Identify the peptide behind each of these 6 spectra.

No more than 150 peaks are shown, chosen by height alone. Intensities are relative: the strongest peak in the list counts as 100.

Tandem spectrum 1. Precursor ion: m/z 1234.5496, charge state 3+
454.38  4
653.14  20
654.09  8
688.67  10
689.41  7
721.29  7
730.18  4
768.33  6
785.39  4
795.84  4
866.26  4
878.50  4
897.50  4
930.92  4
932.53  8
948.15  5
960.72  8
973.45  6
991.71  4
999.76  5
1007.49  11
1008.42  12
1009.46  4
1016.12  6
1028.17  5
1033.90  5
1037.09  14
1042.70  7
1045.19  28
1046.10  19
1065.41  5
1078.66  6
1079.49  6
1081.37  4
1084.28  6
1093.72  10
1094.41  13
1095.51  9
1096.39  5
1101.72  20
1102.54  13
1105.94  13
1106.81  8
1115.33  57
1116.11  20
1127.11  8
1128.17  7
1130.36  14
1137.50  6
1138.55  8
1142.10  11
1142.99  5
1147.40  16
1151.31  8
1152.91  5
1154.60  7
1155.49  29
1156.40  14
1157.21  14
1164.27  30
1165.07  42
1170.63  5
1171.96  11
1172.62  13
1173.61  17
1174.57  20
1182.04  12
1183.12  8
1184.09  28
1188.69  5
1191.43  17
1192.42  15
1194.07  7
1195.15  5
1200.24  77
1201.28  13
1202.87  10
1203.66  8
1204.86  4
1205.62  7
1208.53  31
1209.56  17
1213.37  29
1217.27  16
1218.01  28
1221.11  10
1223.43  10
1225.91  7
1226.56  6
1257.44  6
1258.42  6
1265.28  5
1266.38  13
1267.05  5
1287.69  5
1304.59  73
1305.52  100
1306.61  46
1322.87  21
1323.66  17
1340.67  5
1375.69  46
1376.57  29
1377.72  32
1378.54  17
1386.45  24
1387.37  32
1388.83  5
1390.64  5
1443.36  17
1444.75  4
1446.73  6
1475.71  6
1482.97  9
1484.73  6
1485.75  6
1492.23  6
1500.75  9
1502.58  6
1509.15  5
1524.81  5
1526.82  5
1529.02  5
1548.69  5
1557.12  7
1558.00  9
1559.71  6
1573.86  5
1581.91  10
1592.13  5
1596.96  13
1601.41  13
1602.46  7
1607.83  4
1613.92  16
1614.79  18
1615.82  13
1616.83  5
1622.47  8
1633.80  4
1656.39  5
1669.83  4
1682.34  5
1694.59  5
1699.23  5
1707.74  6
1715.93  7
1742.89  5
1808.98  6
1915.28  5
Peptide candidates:
#1 NSDWSNNLQINDVIGNTNNNVAPLSC[+57.0215]C[+57.0215]SFYDR - 0.90
Calculated mass: 3700.6271 Da; Precursor error: -0.0 ppm; Explained intensity: 20%; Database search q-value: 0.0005
Fragment assignments: 1007.49 is y7; 1094.41 is y8; 1304.59 is y10; 1375.69 is y11; 1045.19 is y18++; 1101.72 is y19++; 1151.31 is y20++; 1208.53 is y21++; 1386.45 is y24++; 1172.62 is b10; 1500.75 is b13; 1613.92 is b14; 1164.27 is b21++; 1095.51 is y8 13C; 1376.57 is y11 13C; 1614.79 is b14 13C

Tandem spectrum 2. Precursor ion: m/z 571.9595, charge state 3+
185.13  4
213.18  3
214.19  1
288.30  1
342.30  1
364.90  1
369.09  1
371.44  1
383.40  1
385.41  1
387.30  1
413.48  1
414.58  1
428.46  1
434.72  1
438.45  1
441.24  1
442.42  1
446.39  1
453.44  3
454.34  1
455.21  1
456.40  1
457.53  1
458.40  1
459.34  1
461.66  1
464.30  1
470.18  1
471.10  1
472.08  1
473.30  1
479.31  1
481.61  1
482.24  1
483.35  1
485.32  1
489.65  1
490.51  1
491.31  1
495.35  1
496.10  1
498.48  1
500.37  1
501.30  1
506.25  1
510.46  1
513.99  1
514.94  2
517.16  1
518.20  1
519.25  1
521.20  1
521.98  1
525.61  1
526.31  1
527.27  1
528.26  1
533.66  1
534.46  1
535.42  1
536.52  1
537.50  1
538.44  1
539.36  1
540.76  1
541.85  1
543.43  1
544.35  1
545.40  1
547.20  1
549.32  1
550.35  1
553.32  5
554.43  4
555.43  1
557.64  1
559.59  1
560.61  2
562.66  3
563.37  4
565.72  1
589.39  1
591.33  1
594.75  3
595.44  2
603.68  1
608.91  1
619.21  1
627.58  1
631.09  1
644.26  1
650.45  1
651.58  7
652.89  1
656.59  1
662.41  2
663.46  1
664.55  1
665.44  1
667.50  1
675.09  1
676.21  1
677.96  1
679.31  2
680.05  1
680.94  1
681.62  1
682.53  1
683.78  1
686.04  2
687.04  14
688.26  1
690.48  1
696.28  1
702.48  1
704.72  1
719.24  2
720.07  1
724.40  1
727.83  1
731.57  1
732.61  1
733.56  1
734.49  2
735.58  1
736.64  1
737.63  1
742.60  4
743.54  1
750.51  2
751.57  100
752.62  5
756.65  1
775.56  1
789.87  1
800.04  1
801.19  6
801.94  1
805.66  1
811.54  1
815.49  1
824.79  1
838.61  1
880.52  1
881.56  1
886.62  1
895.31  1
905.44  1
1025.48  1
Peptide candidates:
#1 LVEALC[+57.0215]AEHGINLM[+15.9949]K - 0.99
Calculated mass: 1712.8590 Da; Precursor error: -1.3 ppm; Explained intensity: 54%; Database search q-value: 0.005
Fragment assignments: 594.75 is y10++; 651.58 is y11++; 687.04 is y12++; 751.57 is y13++; 801.19 is y14++; 213.18 is b2; 742.60 is y13-H2O++; 185.13 is a2

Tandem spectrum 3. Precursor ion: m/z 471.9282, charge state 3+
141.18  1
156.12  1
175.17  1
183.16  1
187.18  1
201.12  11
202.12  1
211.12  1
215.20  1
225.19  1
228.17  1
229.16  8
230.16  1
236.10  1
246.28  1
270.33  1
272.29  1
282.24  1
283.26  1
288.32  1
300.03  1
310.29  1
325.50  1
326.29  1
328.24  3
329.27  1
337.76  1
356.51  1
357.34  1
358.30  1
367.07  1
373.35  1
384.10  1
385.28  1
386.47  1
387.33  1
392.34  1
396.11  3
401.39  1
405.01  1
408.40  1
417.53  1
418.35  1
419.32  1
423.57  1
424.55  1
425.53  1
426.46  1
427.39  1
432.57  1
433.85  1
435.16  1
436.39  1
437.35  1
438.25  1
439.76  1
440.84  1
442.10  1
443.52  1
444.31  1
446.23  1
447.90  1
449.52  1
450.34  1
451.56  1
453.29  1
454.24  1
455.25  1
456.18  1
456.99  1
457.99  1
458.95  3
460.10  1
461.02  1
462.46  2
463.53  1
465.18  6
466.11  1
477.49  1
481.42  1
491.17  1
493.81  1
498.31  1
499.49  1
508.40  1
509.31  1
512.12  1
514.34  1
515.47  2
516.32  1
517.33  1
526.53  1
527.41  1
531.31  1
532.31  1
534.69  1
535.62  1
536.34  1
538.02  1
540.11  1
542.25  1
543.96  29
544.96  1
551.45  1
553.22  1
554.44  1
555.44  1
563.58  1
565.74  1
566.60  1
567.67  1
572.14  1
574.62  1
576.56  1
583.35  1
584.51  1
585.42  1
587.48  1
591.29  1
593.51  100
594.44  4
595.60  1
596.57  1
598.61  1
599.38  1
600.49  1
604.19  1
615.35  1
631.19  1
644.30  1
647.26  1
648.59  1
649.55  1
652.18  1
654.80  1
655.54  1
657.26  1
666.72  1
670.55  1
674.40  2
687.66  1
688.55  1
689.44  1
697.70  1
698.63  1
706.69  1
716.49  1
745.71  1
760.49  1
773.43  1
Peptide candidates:
#1 DIVGLREDEVLR - 0.90
Calculated mass: 1412.7623 Da; Precursor error: +0.3 ppm; Explained intensity: 72%; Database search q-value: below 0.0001
Fragment assignments: 458.95 is y7++; 543.96 is y9++; 593.51 is y10++; 396.11 is y10+++; 229.16 is b2; 328.24 is b3; 201.12 is a2

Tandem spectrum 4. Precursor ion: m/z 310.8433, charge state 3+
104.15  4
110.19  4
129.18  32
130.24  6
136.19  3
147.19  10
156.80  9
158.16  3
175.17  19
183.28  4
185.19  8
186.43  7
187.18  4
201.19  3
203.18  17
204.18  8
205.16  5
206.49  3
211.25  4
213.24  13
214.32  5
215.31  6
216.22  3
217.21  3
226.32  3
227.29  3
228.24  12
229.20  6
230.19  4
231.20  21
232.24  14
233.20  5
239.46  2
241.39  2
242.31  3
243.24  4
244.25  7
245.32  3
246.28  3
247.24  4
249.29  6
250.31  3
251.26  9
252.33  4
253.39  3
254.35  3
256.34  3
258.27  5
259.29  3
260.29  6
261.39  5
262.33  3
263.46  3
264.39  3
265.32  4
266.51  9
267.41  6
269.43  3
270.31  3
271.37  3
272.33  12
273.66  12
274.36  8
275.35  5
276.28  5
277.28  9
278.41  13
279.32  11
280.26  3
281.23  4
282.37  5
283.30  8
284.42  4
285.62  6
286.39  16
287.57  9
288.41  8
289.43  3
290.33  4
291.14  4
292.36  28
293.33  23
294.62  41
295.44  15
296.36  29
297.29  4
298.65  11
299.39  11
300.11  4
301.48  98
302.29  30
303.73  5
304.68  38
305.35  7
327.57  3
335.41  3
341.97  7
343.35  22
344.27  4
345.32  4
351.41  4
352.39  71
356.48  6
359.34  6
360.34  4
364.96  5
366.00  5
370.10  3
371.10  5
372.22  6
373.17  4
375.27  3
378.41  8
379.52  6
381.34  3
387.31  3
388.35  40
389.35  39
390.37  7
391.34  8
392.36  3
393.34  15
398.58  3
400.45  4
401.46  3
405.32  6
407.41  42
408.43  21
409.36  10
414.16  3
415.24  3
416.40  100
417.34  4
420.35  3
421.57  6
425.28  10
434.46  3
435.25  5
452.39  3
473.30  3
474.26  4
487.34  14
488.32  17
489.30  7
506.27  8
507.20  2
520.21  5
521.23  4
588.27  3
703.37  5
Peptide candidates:
#1 VKDYLHR - 0.99
Calculated mass: 929.5083 Da; Precursor error: -0.2 ppm; Explained intensity: 24%; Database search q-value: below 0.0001
Fragment assignments: 175.17 is y1; 156.80 is y2++; 425.28 is y3; 213.24 is y3++; 294.62 is y4++; 703.37 is y5; 352.39 is y5++; 416.40 is y6++; 228.24 is b2; 506.27 is b4; 343.35 is b3 or y5-H2O++; 407.41 is y6-H2O++ or y3-H2O; 507.20 is b4 13C

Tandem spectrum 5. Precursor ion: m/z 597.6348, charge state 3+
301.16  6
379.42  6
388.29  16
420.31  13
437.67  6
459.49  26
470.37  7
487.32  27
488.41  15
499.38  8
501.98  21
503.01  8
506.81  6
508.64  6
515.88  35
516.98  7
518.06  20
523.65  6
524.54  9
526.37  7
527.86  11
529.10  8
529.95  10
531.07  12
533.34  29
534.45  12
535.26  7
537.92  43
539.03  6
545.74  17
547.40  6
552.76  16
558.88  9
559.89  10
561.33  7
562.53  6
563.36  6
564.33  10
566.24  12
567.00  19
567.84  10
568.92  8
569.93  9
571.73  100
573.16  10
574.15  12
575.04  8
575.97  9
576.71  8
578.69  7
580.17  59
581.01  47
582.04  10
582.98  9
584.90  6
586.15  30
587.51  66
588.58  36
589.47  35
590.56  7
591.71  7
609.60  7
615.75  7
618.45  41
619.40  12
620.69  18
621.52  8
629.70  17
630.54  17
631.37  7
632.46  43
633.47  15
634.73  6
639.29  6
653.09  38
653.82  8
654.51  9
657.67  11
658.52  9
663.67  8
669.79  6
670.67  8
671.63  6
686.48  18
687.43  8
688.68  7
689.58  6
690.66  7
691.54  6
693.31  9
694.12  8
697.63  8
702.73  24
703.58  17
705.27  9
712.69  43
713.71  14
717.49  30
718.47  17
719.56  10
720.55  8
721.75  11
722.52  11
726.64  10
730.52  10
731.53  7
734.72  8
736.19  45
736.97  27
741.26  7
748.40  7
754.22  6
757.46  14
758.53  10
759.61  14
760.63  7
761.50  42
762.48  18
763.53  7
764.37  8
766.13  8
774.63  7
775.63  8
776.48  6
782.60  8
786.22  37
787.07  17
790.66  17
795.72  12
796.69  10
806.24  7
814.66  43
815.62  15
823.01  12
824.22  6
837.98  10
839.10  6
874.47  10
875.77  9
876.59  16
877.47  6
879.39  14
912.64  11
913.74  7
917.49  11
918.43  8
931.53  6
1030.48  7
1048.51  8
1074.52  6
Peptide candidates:
#1 YGGSGHVVC[+57.0215]IEVLC[+57.0215]LK - 0.99
Calculated mass: 1789.8855 Da; Precursor error: -1.6 ppm; Explained intensity: 22%; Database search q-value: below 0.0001
Fragment assignments: 420.31 is y3; 533.34 is y4; 632.46 is y5; 761.50 is y6; 874.47 is y7; 518.06 is y8++; 786.22 is y14++; 814.66 is y15++; 917.49 is b9; 459.49 is b9++; 1030.48 is b10; 515.88 is b10++; 580.17 is b11++; 686.48 is b13++; 823.01 is b15++; 757.46 is b8 or y13++; 534.45 is y4 13C; 633.47 is y5 13C; 762.48 is y6 13C; 918.43 is b9 13C

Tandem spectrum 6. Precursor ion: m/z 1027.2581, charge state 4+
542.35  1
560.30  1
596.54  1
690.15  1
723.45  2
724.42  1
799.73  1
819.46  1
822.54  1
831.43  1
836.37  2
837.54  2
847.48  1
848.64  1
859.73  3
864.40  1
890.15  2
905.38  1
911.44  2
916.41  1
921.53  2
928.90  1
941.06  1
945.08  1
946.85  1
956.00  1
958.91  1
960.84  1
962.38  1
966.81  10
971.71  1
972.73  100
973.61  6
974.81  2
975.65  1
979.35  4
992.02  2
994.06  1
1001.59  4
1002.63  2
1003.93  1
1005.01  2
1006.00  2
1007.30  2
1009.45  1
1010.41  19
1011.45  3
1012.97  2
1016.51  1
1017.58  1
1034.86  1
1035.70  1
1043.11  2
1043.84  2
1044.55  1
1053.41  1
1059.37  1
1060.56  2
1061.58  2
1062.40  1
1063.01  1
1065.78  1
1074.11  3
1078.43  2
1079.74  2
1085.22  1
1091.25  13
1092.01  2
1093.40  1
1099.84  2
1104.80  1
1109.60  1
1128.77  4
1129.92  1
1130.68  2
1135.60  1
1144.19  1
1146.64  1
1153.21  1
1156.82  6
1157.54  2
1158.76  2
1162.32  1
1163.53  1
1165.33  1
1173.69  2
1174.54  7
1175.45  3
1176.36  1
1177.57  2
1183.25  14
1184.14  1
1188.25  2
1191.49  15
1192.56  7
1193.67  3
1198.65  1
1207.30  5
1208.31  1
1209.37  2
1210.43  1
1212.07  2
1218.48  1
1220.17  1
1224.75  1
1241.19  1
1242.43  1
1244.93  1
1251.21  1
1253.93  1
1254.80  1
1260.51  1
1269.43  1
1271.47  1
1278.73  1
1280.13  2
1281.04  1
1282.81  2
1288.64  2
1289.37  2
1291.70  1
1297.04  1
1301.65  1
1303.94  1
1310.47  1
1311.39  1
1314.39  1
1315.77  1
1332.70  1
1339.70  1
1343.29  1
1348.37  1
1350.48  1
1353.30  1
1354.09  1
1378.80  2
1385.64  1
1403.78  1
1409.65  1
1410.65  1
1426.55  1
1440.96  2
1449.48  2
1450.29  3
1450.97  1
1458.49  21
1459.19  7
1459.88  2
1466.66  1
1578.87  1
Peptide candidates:
#1 SGNSDVYINQIPGGQYTNLQFQAFSLGLADQFEEVKK - 0.90
Calculated mass: 4105.0069 Da; Precursor error: -0.9 ppm; Explained intensity: 55%; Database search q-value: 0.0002
Fragment assignments: 1156.82 is y20++; 1207.30 is y21++; 859.73 is y22+++; 1458.49 is y26++; 972.73 is y26+++; 1010.41 is y27+++; 1128.77 is y30+++; 1183.25 is y31+++; 1078.43 is b10; 1191.49 is b11; 966.81 is y26-H2O+++; 1060.56 is b10-H2O; 1173.69 is b11-H2O; 1174.54 is b11-NH3; 1091.25 is y29+++ or y19-NH3++; 1175.45 is b11-NH3 13C; 1192.56 is b11 13C

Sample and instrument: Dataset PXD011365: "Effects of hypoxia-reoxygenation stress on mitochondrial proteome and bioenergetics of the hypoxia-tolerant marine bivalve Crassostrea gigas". The material is from Magallana gigas. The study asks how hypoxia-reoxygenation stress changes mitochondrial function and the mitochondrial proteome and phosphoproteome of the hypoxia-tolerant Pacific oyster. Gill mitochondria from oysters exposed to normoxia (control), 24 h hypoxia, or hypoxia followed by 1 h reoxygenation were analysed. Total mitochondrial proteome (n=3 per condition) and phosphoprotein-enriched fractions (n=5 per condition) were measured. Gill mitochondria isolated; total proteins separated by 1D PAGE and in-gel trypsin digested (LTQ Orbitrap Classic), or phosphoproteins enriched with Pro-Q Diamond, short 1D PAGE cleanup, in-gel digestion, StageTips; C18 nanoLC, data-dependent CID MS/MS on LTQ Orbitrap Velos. The sample was digested using trypsin. Fragment m/z values are accurate only to about 0.5.